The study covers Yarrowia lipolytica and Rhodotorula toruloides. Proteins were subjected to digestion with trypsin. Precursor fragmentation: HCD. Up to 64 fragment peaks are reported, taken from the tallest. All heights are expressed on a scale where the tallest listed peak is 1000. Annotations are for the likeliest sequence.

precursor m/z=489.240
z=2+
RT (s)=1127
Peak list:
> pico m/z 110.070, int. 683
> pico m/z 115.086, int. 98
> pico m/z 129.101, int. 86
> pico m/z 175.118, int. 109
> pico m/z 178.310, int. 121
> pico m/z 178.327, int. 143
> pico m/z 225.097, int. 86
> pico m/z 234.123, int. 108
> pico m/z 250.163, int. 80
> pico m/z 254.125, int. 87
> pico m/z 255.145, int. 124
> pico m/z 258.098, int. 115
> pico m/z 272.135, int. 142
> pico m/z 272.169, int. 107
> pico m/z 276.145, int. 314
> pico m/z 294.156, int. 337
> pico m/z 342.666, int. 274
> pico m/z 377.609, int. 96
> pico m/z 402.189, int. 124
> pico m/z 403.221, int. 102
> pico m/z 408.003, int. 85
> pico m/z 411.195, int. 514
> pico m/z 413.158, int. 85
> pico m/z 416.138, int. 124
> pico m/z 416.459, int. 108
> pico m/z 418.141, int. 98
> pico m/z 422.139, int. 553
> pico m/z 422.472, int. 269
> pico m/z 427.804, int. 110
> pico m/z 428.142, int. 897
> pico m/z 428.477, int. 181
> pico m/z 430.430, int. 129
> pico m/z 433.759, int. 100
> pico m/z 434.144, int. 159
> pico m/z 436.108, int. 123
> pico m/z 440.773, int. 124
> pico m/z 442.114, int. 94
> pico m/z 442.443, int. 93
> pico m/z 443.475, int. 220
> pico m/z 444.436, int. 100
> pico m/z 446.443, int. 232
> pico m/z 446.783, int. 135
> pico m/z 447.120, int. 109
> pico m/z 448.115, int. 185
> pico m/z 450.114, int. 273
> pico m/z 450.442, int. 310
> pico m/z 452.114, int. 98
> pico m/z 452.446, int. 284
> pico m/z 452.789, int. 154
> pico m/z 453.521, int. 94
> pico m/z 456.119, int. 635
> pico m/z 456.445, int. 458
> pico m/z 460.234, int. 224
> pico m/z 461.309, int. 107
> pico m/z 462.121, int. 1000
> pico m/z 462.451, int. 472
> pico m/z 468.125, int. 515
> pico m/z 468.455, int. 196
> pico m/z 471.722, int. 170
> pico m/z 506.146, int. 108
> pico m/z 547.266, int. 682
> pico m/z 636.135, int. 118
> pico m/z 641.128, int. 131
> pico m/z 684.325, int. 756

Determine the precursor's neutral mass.
976.465 Da, calculated as (m/z − 1.00728) × 2.

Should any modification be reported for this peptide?
Negative.

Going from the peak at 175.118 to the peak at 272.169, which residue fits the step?
Gap: 97.051 | Match: proline (P) | Residue mass: 97.053

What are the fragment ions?
| m/z | ion |
|---|---|
| 175.12 | y(1) +R |
| 272.17 | y(2) +P |
| 460.23 | y(4) +GM |
| 547.27 | y(5) +S |
| 684.33 | y(6) +H |
| 342.67 | y(6)(2+) |
| 411.20 | y(7)(2+) +H |
| 294.16 | b(3) +GVH |
| 402.19 | b(8)(2+) |
| 255.15 | y(2)-17 |
| 276.15 | b(3)-18 |
| 129.10 | a(2) |
| 413.16 | internal HSGM |
| 110.07 | imm(H) |

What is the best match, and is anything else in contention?
GVHHSGMPR 0.99

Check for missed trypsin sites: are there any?
The peptide contains none.

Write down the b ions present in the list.
b3 and b8.

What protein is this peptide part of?
DEAD/DEAH box helicase (AAT19DRAFT_8680, A0A2T0AHZ2, Rhodotorula toruloides), residues 1476 to 1484 (other genes whose proteins hold it: 3).